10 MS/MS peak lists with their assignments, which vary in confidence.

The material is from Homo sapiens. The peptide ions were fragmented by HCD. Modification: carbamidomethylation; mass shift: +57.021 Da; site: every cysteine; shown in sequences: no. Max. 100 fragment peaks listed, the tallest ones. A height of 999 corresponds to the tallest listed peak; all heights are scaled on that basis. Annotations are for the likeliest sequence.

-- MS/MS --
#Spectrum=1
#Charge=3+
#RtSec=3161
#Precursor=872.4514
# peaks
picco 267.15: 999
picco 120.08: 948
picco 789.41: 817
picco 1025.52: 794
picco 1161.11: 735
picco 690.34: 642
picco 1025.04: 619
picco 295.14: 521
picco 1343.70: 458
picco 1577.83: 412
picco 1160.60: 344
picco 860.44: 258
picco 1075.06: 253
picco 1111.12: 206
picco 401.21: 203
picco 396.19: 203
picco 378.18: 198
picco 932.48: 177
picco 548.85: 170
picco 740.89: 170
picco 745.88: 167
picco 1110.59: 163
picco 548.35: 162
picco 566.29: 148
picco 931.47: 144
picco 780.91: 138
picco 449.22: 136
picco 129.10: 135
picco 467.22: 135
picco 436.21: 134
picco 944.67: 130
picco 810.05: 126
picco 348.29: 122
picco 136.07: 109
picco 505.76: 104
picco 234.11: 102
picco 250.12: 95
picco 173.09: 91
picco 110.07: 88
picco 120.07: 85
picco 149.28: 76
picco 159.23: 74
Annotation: 401.21 = y3 | 690.34 = y6 | 789.41 = y7 | 860.44 = y8 | 931.47 = y9 | 1343.70 = y13 | 740.89 = y14^2 | 1577.83 = y15 | 1025.04 = y19^2 | 1160.60 = y22^2 | 295.14 = b2 | 396.19 = b3 | 467.22 = b4 | 566.29 = b5 | 780.91 = y15-17^2 | 378.18 = b3-18 | 449.22 = b4-18 | 267.15 = a2 | 173.09 = internal TA | 110.07 = Imm-H | 120.08 = Imm-F | 932.48 = y9 isotope | 1161.11 = y22^2 isotope
Peptide matches:
1. FFTAVTQLEPHGLELAAVSTTPER isolated at M+1 (uncertain, 55%)
2. FFTAVTQ(deam)LEPHGLELAAVSTTPER (outside chance, 30%)
Source protein: Nuclear receptor subfamily 2 group E member 1 (NR2E1, Q9Y466); Residues: 130-153

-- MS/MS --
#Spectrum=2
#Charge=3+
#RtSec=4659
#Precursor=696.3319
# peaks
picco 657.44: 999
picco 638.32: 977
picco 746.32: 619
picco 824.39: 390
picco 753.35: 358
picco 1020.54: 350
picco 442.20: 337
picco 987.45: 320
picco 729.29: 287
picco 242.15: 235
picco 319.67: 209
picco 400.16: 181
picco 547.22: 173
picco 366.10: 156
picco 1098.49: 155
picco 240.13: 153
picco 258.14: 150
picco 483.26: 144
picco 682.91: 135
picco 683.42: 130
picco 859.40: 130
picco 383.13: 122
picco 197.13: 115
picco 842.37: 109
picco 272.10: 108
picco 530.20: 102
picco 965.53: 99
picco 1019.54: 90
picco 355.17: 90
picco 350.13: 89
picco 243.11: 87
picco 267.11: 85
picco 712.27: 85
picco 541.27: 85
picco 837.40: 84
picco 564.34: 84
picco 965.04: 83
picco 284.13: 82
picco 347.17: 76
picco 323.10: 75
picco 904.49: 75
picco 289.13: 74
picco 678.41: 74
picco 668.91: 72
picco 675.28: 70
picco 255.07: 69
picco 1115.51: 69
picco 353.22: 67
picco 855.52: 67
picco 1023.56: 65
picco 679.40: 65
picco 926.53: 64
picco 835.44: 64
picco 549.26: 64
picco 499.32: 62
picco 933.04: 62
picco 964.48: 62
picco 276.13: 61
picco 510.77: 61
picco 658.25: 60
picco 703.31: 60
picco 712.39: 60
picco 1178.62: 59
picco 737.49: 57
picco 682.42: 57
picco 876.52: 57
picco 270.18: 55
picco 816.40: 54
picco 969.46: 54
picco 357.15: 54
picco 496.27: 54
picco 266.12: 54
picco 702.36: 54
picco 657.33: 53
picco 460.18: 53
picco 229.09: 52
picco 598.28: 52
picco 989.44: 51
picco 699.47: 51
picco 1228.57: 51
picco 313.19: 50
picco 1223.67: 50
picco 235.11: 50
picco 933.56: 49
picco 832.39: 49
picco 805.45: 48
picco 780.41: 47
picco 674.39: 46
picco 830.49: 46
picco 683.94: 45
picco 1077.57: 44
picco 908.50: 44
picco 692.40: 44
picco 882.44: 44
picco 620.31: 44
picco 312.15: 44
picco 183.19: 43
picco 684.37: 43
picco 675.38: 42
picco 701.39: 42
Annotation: 284.13 = y2 | 442.20 = y4 | 541.27 = y5 | 638.32 = y6 | 319.67 = y6^2 | 753.35 = y7 | 824.39 = y8 | 987.45 = y9 | 1115.51 = y10 | 272.10 = b2 | 400.16 = b3 | 547.22 = b4 | 675.28 = b5 | 746.32 = b6 | 859.40 = b7 | 266.12 = y2-18 | 267.11 = y2-17 | 620.31 = y6-18 | 1098.49 = y10-17 | 549.26 = y10-18^2 | 255.07 = b2-17 | 383.13 = b3-17 | 530.20 = b4-17 | 729.29 = b6-17 | 842.37 = b7-17 | 197.13 = internal PV | 235.11 = internal YA | 240.13 = internal VSA-18 | 242.15 = internal LQ | 243.11 = internal NQ | 258.14 = internal VSA | 276.13 = internal QF | 312.15 = internal DPV | 313.19 = internal QAL | 347.17 = internal FQA | 350.13 = internal YAD | 483.26 = internal PVSAQ
Peptide matches:
1. (carb)-NNQFQALLQYADPVSAQH (secure, 99%)
Modifications: carbamylation on the N-terminus; Share of listed intensity explained: 55%; Bond coverage: 14 of 17; Source protein: Polypyrimidine tract-binding protein 1 (PTBP1, P26599); Residues: 219-236

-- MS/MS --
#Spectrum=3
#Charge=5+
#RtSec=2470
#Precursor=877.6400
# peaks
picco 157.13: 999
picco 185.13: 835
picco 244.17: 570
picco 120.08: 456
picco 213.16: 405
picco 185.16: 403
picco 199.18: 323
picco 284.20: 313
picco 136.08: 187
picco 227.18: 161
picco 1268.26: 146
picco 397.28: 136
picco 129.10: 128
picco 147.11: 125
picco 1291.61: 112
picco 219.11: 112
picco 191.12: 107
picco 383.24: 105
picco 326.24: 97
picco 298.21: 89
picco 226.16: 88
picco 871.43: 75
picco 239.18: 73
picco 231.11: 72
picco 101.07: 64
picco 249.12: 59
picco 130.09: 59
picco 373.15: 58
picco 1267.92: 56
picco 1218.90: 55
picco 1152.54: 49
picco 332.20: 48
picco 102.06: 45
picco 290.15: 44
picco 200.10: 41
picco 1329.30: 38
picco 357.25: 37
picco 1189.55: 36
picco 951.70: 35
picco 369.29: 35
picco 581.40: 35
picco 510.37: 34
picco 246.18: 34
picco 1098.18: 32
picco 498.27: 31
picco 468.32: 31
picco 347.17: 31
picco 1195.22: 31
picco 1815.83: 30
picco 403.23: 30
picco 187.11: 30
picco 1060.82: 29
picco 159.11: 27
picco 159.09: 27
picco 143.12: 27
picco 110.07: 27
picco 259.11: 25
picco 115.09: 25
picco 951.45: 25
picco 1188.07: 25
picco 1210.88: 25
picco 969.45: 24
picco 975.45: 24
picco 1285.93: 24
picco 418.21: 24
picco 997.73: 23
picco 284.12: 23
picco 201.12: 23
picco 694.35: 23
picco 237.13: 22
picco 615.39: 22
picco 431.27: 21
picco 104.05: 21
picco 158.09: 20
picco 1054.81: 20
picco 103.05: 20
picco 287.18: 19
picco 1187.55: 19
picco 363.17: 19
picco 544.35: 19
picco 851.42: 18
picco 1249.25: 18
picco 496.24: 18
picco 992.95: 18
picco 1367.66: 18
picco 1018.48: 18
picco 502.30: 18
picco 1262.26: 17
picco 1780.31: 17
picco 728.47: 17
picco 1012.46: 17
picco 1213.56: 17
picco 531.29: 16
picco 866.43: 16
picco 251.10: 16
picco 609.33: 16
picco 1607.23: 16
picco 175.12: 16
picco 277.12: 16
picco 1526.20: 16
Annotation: 975.45 = y25^3 | 1060.82 = y27^3 | 1268.26 = y32^3 | 185.13 = b2 | 284.20 = b3 | 397.28 = b4 | 510.37 = b5 | 581.40 = b6 | 728.47 = b7 | 157.13 = a2 | 369.29 = a4 | 290.15 = internal AFA | 298.21 = internal LIA | 326.24 = internal LVL | 332.20 = internal IAF | 347.17 = internal FAQ | 363.17 = internal AQY | 403.23 = internal IAFA | 418.21 = internal AFAQ | 101.07 = Imm-Q | 102.06 = Imm-E | 110.07 = Imm-H | 120.08 = Imm-F | 136.08 = Imm-Y
Peptide matches:
1. ALVLIAFAQYLQQCPFEDHVKLVNEVTEFAKTCVADES isolated at M+1 (uncertain, 50%)

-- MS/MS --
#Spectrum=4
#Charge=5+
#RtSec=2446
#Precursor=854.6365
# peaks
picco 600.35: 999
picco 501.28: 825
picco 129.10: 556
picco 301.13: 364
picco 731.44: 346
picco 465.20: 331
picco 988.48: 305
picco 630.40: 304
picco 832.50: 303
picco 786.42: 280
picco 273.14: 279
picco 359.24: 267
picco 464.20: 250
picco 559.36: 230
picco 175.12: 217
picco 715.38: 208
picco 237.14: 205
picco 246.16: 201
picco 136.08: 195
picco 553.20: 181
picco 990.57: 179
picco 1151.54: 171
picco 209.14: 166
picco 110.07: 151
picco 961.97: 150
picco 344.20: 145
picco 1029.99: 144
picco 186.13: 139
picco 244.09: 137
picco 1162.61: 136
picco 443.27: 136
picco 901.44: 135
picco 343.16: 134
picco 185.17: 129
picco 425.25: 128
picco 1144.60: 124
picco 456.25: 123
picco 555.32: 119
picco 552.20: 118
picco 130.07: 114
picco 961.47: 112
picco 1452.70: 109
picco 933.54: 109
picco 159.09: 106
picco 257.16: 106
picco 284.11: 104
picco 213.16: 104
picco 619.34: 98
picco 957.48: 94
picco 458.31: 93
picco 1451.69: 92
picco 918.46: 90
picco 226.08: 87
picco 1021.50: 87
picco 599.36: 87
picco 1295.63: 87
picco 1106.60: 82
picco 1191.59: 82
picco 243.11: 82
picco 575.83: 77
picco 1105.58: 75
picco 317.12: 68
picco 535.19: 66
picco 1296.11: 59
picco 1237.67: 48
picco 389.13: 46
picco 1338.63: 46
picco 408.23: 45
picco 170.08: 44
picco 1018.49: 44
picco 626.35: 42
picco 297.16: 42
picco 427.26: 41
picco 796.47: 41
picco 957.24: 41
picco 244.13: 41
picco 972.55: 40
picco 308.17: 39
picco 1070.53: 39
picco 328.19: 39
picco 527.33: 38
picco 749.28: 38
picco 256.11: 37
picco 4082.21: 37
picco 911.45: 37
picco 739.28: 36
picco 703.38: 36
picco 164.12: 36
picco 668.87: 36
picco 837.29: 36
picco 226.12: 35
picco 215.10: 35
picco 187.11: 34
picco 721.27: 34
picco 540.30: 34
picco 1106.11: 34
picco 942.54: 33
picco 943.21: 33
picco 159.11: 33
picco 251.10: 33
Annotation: 175.12 = y1 | 246.16 = y2 | 501.28 = y5 | 600.35 = y6 | 715.38 = y7 | 786.42 = y8 | 901.44 = y9 | 988.48 = y10 | 1151.54 = y11 | 961.47 = y17^2 | 1029.99 = y18^2 | 972.55 = b10 | 297.16 = b3-18 | 226.12 = internal PAG | 244.13 = internal SVG | 389.13 = internal SDAD | 464.20 = internal NWY | 110.07 = Imm-H | 136.08 = Imm-Y | 159.09 = Imm-W | 961.97 = y17^2 isotope
Peptide matches:
1. (ac)-GKSVGVVTTTRVQHASPAGTYAHTVNRNWYSDADVPASAR (probable, 90%)
Modifications: acetylation on the N-terminus; Share of listed intensity explained: 35%; Bond coverage: 12 of 39; Source protein: Alkaline phosphatase, placental type (ALPP, P05187); Residues: 162-201

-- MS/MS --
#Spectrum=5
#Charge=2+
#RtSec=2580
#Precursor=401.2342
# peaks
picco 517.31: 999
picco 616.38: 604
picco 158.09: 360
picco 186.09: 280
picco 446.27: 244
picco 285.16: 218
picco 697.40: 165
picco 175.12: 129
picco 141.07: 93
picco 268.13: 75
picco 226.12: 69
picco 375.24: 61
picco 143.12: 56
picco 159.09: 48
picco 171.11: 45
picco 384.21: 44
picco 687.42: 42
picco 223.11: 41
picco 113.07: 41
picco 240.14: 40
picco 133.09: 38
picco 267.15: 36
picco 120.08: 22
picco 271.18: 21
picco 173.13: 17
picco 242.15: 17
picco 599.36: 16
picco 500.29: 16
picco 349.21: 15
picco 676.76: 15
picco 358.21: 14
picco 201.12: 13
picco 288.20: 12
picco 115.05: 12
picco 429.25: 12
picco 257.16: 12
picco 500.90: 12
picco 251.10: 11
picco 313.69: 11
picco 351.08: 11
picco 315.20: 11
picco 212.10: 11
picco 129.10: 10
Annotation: 175.12 = y1 | 288.20 = y2 | 375.24 = y3 | 446.27 = y4 | 517.31 = y5 | 616.38 = y6 | 687.42 = y7 | 186.09 = b2 | 285.16 = b3 | 271.18 = y2-17 | 358.21 = y3-17 | 429.25 = y4-17 | 500.29 = y5-17 | 267.15 = b3-18 | 268.13 = b3-17 | 158.09 = a2 | 257.16 = a3 | 143.12 = internal AV-28 | 171.11 = internal AV | 173.13 = internal SL-28 | 201.12 = internal SL | 242.15 = internal AVA
Peptide matches:
1. NAVAASLR (secure, 99%)
Modifications: none; Share of listed intensity explained: 82%; Bond coverage: 7 of 7; Source protein: eIF5-mimic protein 2 (BZW1, Q7L1Q6); Residues: 200-207

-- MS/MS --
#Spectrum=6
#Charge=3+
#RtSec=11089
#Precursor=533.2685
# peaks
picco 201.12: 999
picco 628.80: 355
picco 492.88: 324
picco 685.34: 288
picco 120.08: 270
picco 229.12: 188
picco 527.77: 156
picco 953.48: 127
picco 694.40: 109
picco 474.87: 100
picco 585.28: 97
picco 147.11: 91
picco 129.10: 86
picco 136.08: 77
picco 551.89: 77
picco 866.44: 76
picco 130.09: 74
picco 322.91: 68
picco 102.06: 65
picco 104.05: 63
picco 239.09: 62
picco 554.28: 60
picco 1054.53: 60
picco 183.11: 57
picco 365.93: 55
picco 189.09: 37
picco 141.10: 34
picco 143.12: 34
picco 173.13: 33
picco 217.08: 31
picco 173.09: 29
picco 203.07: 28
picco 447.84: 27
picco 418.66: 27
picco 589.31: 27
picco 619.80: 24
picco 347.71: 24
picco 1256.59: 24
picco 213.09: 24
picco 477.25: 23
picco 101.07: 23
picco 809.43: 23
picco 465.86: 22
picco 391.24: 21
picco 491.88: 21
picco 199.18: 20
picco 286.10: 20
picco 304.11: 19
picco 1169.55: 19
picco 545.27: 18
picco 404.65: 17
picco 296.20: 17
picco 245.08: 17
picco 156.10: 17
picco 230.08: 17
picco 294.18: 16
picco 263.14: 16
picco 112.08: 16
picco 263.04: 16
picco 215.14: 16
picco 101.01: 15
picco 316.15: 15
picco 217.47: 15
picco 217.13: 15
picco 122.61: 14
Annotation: 263.14 = y2 | 391.24 = y3 | 694.40 = y5 | 347.71 = y5^2 | 809.43 = y6 | 866.44 = y7 | 953.48 = y8 | 477.25 = y8^2 | 1054.53 = y9 | 527.77 = y9^2 | 1169.55 = y10 | 585.28 = y10^2 | 1256.59 = y11 | 628.80 = y11^2 | 685.34 = y12^2 | 229.12 = b2 | 619.80 = y11-18^2 | 201.12 = a2 | 189.09 = internal TS | 203.07 = internal SD | 217.08 = internal DT | 286.10 = internal SDT-18 | 304.11 = internal SDT | 316.15 = internal ISD | 104.05 = Imm-M | 120.08 = Imm-F
Peptide matches:
1. DIISDTSGDFRKLM (secure, 99%)
Modifications: none; Share of listed intensity explained: 64%; Bond coverage: 10 of 13

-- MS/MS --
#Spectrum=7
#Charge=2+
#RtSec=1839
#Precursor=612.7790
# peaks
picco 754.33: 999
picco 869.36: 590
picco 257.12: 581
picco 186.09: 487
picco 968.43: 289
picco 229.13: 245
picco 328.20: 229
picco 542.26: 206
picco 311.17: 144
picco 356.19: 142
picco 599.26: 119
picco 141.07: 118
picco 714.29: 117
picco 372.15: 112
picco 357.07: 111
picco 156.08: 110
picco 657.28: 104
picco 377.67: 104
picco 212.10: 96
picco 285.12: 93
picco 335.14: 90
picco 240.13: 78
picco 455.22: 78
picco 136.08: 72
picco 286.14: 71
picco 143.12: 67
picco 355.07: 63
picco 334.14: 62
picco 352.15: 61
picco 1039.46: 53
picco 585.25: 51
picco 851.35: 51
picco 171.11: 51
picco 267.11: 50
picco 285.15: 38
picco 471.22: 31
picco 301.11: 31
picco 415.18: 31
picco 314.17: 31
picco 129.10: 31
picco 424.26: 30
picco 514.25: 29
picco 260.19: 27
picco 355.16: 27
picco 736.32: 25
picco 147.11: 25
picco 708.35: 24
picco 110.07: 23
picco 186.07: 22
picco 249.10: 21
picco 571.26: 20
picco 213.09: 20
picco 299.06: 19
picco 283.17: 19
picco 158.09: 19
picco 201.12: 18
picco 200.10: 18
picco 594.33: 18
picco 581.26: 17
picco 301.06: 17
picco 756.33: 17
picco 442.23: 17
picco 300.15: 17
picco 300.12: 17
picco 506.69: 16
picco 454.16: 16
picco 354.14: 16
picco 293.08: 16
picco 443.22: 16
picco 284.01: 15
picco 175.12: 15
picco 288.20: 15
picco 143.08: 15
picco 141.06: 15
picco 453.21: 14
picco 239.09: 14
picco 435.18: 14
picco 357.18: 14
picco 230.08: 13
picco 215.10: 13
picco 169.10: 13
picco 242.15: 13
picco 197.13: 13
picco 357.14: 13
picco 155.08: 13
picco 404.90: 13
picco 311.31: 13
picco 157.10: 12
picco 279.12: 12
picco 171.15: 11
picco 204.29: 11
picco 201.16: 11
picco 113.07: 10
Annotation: 156.08 = y1 | 285.12 = y2 | 455.22 = y4 | 542.26 = y5 | 657.28 = y6 | 754.33 = y7 | 377.67 = y7^2 | 869.36 = y8 | 435.18 = y8^2 | 968.43 = y9 | 1039.46 = y10 | 186.09 = b3 | 257.12 = b4 | 356.19 = b5 | 471.22 = b6 | 267.11 = y2-18 | 736.32 = y7-18 | 851.35 = y8-18 | 453.21 = b6-18 | 158.09 = a3 | 229.13 = a4 | 328.20 = a5 | 443.22 = a6 | 143.08 = internal AA | 143.12 = internal AV-28 | 171.11 = internal AV | 200.10 = internal GAA | 213.09 = internal DP | 215.10 = internal VD | 242.15 = internal AAV | 286.14 = internal AVD | 300.12 = internal PDS | 300.15 = internal GLE | 357.14 = internal PDSG | 599.26 = internal PDSGLE | 110.07 = Imm-H
Peptide matches:
1. GGAAVDPDSGLEH (secure, 99%)
Modifications: none; Share of listed intensity explained: 71%; Bond coverage: 9 of 12; Source protein: Poly [ADP-ribose] polymerase 1 (PARP1, P09874); Residues: 529-541

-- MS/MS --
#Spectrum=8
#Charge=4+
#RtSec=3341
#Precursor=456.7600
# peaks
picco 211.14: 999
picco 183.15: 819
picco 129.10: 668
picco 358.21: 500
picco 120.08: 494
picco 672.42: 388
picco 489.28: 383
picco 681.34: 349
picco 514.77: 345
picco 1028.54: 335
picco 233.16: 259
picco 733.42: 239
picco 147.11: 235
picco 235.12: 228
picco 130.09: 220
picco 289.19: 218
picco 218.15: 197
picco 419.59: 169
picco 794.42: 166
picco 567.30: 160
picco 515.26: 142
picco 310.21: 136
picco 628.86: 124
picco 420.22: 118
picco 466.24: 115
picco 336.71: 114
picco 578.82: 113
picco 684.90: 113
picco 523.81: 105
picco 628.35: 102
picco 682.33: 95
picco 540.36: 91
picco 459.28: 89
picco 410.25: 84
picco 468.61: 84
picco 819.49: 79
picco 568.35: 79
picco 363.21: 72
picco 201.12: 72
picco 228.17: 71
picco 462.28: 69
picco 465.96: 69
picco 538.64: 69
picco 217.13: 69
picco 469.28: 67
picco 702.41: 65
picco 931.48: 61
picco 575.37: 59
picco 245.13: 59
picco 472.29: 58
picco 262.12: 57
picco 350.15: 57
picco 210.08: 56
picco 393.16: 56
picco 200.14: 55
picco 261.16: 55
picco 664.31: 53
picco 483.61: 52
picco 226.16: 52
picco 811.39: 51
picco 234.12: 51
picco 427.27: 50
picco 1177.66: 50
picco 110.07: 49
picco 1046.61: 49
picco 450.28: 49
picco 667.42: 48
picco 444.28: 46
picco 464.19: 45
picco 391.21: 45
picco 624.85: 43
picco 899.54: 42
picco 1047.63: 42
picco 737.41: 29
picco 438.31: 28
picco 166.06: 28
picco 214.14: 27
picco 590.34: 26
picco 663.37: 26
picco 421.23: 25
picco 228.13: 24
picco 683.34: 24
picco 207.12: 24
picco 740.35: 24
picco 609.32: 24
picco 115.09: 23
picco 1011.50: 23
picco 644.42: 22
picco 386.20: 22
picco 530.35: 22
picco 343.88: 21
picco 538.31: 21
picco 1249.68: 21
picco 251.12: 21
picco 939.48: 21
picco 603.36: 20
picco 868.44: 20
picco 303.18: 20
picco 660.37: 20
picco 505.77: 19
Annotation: 147.11 = y1 | 218.15 = y2 | 289.19 = y3 | 567.30 = y5 | 681.34 = y6 | 794.42 = y7 | 931.48 = y8 | 466.24 = y8^2 | 1028.54 = y9 | 514.77 = y9^2 | 578.82 = y10^2 | 628.35 = y11^2 | 684.90 = y12^2 | 733.42 = y13^2 | 489.28 = y13^3 | 538.31 = y14^3 | 211.14 = b2 | 358.21 = b3 | 568.35 = b5 | 667.42 = b6 | 343.88 = b9^3 | 419.59 = b11^3 | 702.41 = b12^2 | 468.61 = b12^3 | 129.10 = y1-18 | 130.09 = y1-17 | 200.14 = y2-18 | 201.12 = y2-17 | 664.31 = y6-17 | 1011.50 = y9-17 | 183.15 = a2 | 540.36 = a5 | 207.12 = internal PH-28 | 217.13 = internal FP-28 | 226.16 = internal KP | 228.13 = internal IN | 228.17 = internal VK | 233.16 = internal LF-28 | 234.12 = internal NF-28 | 235.12 = internal PH | 245.13 = internal FP | 261.16 = internal LF | 262.12 = internal NF | 310.21 = internal PLV | 350.15 = internal FMA | 363.21 = internal KPH | 393.16 = internal NFM | 438.31 = internal PLVK | 462.28 = internal VKPH | 464.19 = internal NFMA | 609.32 = internal PHINF | 672.42 = internal PLVKPH | 740.35 = internal PHINFM | 110.07 = Imm-H | 120.08 = Imm-F | 538.64 = y14^3 isotope
Peptide matches:
1. PLFPLVKPHINFMAAK isolated at M+1 (probable, 90%)
Modifications: none; Share of listed intensity explained: 81%; Bond coverage: 14 of 15; Source protein: Insulin-degrading enzyme (IDE, P14735); Residues: 1003-1018

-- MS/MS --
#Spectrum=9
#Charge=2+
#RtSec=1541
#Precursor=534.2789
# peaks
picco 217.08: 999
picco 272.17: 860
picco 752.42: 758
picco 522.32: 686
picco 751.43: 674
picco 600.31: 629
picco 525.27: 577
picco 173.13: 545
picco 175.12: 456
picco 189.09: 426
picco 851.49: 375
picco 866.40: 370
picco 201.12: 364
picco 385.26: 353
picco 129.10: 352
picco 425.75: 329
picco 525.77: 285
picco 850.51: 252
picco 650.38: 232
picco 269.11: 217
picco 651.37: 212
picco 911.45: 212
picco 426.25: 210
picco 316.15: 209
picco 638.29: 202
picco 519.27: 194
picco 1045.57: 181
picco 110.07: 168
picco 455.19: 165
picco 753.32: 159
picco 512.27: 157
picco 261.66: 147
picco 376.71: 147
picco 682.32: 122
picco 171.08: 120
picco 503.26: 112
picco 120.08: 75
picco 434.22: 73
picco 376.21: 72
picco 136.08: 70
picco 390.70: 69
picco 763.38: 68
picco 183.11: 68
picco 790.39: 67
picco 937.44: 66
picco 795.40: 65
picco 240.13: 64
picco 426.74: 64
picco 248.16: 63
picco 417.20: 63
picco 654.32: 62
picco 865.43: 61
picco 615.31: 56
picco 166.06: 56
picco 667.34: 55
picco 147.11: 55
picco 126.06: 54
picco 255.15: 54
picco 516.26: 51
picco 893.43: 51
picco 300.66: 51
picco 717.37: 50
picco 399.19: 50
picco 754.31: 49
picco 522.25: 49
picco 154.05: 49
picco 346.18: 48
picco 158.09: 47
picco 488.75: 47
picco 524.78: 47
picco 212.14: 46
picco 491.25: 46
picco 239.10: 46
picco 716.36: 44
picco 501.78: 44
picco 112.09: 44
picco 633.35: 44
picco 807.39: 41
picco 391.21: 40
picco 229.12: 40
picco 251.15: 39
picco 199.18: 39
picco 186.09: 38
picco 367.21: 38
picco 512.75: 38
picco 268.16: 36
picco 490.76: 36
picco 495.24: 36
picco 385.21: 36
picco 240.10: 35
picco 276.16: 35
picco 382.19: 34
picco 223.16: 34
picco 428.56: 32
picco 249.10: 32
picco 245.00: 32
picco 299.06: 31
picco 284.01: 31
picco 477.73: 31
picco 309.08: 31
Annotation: 175.12 = y1 | 272.17 = y2 | 385.26 = y3 | 522.32 = y4 | 261.66 = y4^2 | 650.38 = y5 | 751.43 = y6 | 376.21 = y6^2 | 425.75 = y7^2 | 217.08 = b2 | 316.15 = b3 | 417.20 = b4 | 682.32 = b6 | 795.40 = b7 | 158.09 = y1-17 | 255.15 = y2-17 | 633.35 = y5-17 | 367.21 = y6-18^2 | 399.19 = b4-18 | 189.09 = a2 | 654.32 = a6 | 524.78 = parent-18^2 | 525.27 = parent-17^2 | 173.13 = internal VT-28 | 183.11 = internal VT-18 | 201.12 = internal VT | 223.16 = internal HL-28 | 229.12 = internal EV | 251.15 = internal HL | 110.07 = Imm-H | 112.09 = Imm-R-17
Peptide matches:
1. SEVTQHLPR isolated at M+1 (favoured, 80%)
2. SEVTQ(deam)HLPR (outside chance, 10%)
Source protein: Tyrosine-protein phosphatase non-receptor type 9 (PTPN9, P43378); Residues: 220-228

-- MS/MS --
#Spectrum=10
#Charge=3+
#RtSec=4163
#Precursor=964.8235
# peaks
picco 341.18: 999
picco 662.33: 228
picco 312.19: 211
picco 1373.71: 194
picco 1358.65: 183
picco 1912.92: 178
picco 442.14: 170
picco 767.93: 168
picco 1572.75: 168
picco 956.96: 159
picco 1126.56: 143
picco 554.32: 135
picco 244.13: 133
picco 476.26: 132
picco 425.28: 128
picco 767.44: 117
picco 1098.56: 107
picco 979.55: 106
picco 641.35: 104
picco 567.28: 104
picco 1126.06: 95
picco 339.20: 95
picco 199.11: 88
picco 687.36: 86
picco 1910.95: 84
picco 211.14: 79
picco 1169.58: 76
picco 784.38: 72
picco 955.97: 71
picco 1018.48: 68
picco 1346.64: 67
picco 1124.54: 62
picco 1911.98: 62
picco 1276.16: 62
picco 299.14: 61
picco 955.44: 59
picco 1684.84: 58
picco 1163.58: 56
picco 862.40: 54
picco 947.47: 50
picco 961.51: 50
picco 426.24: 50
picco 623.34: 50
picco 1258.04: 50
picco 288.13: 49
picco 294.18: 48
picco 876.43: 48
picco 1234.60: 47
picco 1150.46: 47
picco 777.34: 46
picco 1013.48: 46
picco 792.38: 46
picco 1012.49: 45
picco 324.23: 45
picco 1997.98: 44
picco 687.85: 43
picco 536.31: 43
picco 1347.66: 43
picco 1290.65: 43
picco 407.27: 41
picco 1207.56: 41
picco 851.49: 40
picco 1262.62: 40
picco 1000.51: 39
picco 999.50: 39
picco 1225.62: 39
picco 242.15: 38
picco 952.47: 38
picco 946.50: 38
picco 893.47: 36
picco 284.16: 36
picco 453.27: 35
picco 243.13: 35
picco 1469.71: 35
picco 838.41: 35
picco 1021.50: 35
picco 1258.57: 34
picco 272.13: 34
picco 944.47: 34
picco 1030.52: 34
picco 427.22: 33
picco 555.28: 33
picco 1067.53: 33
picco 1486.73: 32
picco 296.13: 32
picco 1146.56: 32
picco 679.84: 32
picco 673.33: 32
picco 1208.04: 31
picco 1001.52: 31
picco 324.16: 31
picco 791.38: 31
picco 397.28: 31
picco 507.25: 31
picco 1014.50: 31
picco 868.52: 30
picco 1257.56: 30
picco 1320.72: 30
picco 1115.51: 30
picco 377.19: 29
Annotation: 244.13 = y3 | 341.18 = y4 | 567.28 = y6 | 791.38 = y8 | 862.40 = y9 | 1124.54 = y11 | 1358.65 = y13 | 679.84 = y13^2 | 1486.73 = y14 | 1912.92 = y18 | 956.96 = y18^2 | 1126.06 = y21^2 | 1169.58 = y22^2 | 1290.65 = y24^2 | 199.11 = b2 | 312.19 = b3 | 425.28 = b4 | 554.32 = b5 | 641.35 = b6 | 851.49 = b8 | 979.55 = b9 | 1276.16 = b23^2 | 1012.49 = y19-17^2 | 294.18 = b3-18 | 407.27 = b4-18 | 536.31 = b5-18 | 623.34 = b6-18 | 397.28 = a4 | 211.14 = internal PI | 242.15 = internal LQ | 243.13 = internal LE | 324.16 = internal PEP | 324.23 = internal PIL | 339.20 = internal PLQ | 426.24 = internal SPLQ | 427.22 = internal LESP | 453.27 = internal PILE | 476.26 = internal LQPH | 555.28 = internal PSELQ | 792.38 = y8 isotope | 1126.56 = y21^2 isotope
Peptide matches:
1. TPILESPLQPSELQPHYVASHPEPPAG isolated at M+1 (probable, 90%)
Modifications: none; Share of listed intensity explained: 54%; Bond coverage: 15 of 26; Source protein: Latent-transforming growth factor beta-binding protein 2 (LTBP2, Q14767); Residues: 1702-1728